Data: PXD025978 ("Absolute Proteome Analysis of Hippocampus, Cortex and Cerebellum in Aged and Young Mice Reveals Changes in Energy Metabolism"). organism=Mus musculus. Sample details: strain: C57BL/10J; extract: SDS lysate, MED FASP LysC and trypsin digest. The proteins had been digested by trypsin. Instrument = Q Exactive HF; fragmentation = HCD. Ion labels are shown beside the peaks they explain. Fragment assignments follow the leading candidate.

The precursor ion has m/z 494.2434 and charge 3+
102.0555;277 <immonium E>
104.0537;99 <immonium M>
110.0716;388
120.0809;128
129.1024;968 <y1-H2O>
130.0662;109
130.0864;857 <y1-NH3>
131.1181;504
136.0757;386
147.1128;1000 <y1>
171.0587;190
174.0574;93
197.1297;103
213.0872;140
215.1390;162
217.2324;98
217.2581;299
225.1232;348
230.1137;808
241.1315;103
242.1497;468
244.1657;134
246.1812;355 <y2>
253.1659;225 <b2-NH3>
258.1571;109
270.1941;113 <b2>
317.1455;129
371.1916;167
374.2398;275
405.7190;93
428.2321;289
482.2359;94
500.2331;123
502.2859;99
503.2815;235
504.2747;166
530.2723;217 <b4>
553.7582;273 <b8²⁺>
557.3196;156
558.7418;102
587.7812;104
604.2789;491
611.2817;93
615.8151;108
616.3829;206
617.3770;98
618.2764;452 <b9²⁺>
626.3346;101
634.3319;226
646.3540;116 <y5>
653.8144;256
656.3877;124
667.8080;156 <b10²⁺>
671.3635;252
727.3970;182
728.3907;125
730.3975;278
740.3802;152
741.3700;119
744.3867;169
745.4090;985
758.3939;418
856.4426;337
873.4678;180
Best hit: LRMESW(diox)DREVK
P(correct): 85%
Also possible: none of these, 15%
Modifications: dioxidation on W6; Intensity explained: 31%; Bonds covered: 6 of 10; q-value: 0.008; Protein match: NADH dehydrogenase [ubiquinone] 1 beta subcomplex subunit 9 (Ndufb9, Q9CQJ8); Protein positions: 128-138; Organism: Mus musculus; Order not shown by the fragments: L1-R2, M3-E4, S5-W6, D7-R8